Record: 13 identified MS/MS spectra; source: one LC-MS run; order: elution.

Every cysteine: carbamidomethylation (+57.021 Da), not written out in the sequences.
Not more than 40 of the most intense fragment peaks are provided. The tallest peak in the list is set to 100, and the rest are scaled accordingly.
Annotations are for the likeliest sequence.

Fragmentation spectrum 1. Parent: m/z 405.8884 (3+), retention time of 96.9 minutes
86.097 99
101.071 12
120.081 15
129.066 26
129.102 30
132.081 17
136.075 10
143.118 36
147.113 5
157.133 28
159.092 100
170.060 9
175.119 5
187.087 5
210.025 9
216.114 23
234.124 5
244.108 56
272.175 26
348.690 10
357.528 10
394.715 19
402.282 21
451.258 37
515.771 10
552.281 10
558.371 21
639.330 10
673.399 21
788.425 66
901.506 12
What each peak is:
y1: 147.113
y3: 402.282
y5: 558.371
y6: 673.399
y7: 788.425
y7²⁺: 394.715
y8: 901.506
y8²⁺: 451.258
b2: 129.066
y1-H2O: 129.102
a2: 101.071
int(GW-CO): 216.114
int(GW): 244.108
immonium L/I: 86.097
immonium W: 159.092
Best hit: AGWIDDGVVRK
Est. probability: 0.99
Not ruled out: n/a
Chemical formula: C54H86N16O16 | Neutral mass: 1214.643 Da

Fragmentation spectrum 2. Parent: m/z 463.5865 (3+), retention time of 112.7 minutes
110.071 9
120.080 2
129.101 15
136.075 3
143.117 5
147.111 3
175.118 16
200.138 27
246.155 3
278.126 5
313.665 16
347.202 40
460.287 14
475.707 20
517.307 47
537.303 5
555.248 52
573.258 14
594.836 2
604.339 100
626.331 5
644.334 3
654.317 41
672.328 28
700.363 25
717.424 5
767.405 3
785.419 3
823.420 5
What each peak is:
y1: 175.118
y2: 246.155
y3: 347.202
y4: 460.287
y5: 517.307
y6: 604.339
y7: 717.424
y11²⁺: 594.836
b5: 573.258
b6: 672.328
b7: 785.419
b5-H2O: 555.248
b5-H2O²⁺: 278.126
b6-H2O: 654.317
b7-H2O: 767.405
a6: 644.334
Best hit: EATRDVLSGLTAR
Est. probability: 0.99
Not ruled out: n/a
Chemical formula: C57H101N19O21 | Neutral mass: 1387.738 Da

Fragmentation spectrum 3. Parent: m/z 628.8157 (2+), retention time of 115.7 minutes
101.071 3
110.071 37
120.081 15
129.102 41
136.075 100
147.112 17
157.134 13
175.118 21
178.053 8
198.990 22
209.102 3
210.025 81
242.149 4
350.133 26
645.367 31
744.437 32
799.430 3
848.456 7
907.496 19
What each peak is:
y1: 175.118
y6: 645.367
y7: 744.437
y8: 907.496
b3: 350.133
int(IQ): 242.149
immonium Q: 101.071
immonium Y: 136.075
Best hit: DAYYVAIQSAR
Est. probability: 0.90
Not ruled out: n/a
Chemical formula: C56H85N15O18 | Neutral mass: 1255.617 Da

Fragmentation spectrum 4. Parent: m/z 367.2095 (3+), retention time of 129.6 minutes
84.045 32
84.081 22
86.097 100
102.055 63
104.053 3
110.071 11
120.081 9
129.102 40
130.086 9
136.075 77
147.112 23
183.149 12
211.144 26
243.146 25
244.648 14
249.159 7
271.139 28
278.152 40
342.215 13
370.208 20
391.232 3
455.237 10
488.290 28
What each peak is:
y1: 147.112
y2: 278.152
y3: 391.232
y4: 488.290
y4²⁺: 244.648
b4: 271.139
b5: 370.208
y1-H2O: 129.102
y1-NH3: 130.086
a4: 243.146
a5: 342.215
int(PI-CO): 183.149
int(PI): 211.144
immonium E-H2O: 84.045
immonium K-NH3: 84.081
immonium L/I: 86.097
immonium E: 102.055
immonium M: 104.053
Best hit: GGGVVLEPIMK
Est. probability: 0.99
Not ruled out: n/a
Chemical formula: C49H86N12O14S | Neutral mass: 1098.607 Da

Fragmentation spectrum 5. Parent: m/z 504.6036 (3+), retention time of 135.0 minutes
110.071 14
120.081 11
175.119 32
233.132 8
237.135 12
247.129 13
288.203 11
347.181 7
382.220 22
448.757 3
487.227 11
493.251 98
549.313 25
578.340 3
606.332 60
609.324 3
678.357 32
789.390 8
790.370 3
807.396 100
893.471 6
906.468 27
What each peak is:
y1: 175.119
y2: 288.203
y4: 549.313
y5: 678.357
y6: 807.396
y7: 906.468
b2: 237.135
b4: 493.251
b4²⁺: 247.129
b5: 606.332
y6-H2O: 789.390
y6-NH3: 790.370
b3-H2O: 347.181
a5: 578.340
immonium H: 110.071
immonium F: 120.081
Best hit: HVQQLVEENFLR
Est. probability: 0.99
Not ruled out: n/a
Chemical formula: C67H106N20O20 | Neutral mass: 1510.789 Da

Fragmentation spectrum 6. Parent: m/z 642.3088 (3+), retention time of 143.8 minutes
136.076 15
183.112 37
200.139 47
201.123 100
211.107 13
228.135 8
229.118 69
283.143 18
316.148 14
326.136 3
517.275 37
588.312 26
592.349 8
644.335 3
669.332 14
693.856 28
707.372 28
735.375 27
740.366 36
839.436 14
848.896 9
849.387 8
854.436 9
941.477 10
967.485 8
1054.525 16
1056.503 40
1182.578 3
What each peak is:
y6: 669.332
y7: 740.366
y8: 839.436
y10: 967.485
y11: 1054.525
y13: 1182.578
y17²⁺: 848.896
b2: 229.118
b2-H2O: 211.107
a2: 201.123
int(GAV): 228.135
immonium Y: 136.076
Best hit: VEFYGFGASGAVAADAQHK
Est. probability: 0.90
Not ruled out: n/a
Chemical formula: C87H125N23O27 | Neutral mass: 1923.905 Da

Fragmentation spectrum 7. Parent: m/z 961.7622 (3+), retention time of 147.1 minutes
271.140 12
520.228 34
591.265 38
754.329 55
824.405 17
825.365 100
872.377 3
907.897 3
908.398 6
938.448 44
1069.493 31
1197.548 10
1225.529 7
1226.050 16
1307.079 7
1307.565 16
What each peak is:
y4: 520.228
y5: 591.265
y6: 754.329
y7: 825.365
y8: 938.448
y9: 1069.493
y11: 1197.548
y22²⁺: 1307.079
b3: 271.140
b7: 824.405
b15²⁺: 872.377
b16²⁺: 907.897
b16²⁺ iso1: 908.398
Best hit: GNVYYARPQFCTDNGAMIAYAGCQR
Est. probability: 0.90
Not ruled out: n/a
Chemical formula: C123H183N37O38S3 | Neutral mass: 2882.265 Da

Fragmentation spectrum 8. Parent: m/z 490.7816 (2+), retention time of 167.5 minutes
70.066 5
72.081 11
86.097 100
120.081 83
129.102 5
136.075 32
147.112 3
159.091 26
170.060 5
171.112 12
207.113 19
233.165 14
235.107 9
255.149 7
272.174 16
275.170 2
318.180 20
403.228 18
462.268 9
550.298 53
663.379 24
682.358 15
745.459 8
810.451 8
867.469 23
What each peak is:
y1: 147.112
y3: 275.170
y5: 403.228
y6: 550.298
y7: 663.379
y8: 810.451
y9: 867.469
b2: 171.112
b3: 318.180
y1-H2O: 129.102
immonium L/I: 86.097
immonium F: 120.081
Best hit: LGFLFGAGAK
Est. probability: 0.99
Not ruled out: n/a
Chemical formula: C48H73N11O11 | Neutral mass: 979.549 Da

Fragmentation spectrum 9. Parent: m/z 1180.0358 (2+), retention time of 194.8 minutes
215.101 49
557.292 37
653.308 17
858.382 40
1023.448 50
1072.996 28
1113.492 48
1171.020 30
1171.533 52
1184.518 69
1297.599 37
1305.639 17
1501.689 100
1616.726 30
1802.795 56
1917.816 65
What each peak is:
y4: 653.308
y8: 1113.492
y9: 1184.518
y10: 1297.599
y12: 1501.689
y13: 1616.726
y15: 1802.795
y16: 1917.816
y17²⁺: 1023.448
y18²⁺: 1072.996
b2: 215.101
b5: 557.292
b8: 858.382
parent-H2O²⁺: 1171.020
parent-NH3²⁺: 1171.533
Best hit: DVVKDGEDGFLATTEEEWYR
Est. probability: 0.99
Not ruled out: n/a
Chemical formula: C104H151N25O38 | Neutral mass: 2358.057 Da

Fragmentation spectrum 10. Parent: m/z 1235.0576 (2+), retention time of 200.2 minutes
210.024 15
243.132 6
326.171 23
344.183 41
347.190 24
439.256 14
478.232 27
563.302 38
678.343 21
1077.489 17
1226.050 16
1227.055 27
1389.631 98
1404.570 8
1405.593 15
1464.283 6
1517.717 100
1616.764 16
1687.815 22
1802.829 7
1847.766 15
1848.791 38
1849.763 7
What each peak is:
y3: 347.190
y4: 478.232
y6: 678.343
y12: 1389.631
y13: 1517.717
y14: 1616.764
y15: 1687.815
y16: 1802.829
y19²⁺: 1077.489
parent-H2O²⁺: 1226.050
Best hit: WEGMYDAVKGEQYYASLMAEK
Est. probability: 0.90
Not ruled out: n/a
Chemical formula: C111H161N25O35S2 | Neutral mass: 2468.101 Da

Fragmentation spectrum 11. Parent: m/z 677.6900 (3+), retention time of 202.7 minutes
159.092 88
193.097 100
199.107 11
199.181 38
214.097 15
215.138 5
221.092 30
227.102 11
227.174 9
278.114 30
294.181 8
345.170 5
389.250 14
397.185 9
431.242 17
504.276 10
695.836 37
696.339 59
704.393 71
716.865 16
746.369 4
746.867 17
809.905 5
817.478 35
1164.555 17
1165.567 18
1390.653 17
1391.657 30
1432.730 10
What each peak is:
y4: 389.250
y5: 504.276
y7: 704.393
y8: 817.478
y14: 1432.730
y14²⁺: 716.865
y15²⁺: 809.905
b2: 227.174
a2: 199.181
int(IT): 215.138
immonium W: 159.092
Best hit: LLWWTGDDNLITVDGGKK
Est. probability: 0.90
Not ruled out: n/a
Chemical formula: C93H143N23O28 | Neutral mass: 2030.048 Da

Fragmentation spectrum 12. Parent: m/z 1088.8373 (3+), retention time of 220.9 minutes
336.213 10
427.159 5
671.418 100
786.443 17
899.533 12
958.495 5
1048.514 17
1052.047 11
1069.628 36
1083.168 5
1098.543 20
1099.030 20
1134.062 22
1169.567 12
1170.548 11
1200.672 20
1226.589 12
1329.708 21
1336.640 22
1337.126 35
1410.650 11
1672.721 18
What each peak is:
y6: 671.418
y6²⁺: 336.213
y7: 786.443
y8: 899.533
y10: 1069.628
y11: 1200.672
y12: 1329.708
y20²⁺: 1098.543
y21²⁺: 1134.062
y22²⁺: 1169.567
y23²⁺: 1226.589
y25²⁺: 1336.640
parent-NH3³⁺: 1083.168
Best hit: NGSGNYGYNAATGEYGDMIEMGILDPAKVTR
Est. probability: 0.90
Not ruled out: n/a
Chemical formula: C139H214N38O49S2 | Neutral mass: 3263.490 Da

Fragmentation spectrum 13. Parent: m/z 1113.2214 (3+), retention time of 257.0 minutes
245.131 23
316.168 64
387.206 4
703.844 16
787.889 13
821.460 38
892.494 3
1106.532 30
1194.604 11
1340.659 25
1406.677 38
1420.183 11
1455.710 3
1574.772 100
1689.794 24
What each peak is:
y7: 821.460
y8: 892.494
y11: 1194.604
y13: 1406.677
y13²⁺: 703.844
y15: 1574.772
y15²⁺: 787.889
y16: 1689.794
y25²⁺: 1340.659
b2: 245.131
b3: 316.168
y10-NH3: 1106.532
Best hit: MLALAGTPLGMNFAFLDPAPDACAAPLGEHLR
Est. probability: 0.90
Not ruled out: n/a
Chemical formula: C149H233N39O42S3 | Neutral mass: 3336.642 Da

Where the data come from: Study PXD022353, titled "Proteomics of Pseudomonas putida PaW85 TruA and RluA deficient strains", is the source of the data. The sample was sourced from Pseudomonas putida KT2440. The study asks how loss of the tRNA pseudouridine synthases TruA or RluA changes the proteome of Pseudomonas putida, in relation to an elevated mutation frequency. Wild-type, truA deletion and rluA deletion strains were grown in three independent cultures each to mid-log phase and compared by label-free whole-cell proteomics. Sample conditions: strain: PaW85 (KT2440 isogenic); material: whole cells; genotype: rluA deletion; medium: M9 glucose + casamino acids; time: mid-log phase. The protease used was trypsin. Mass spectrometer used: LTQ Orbitrap XL.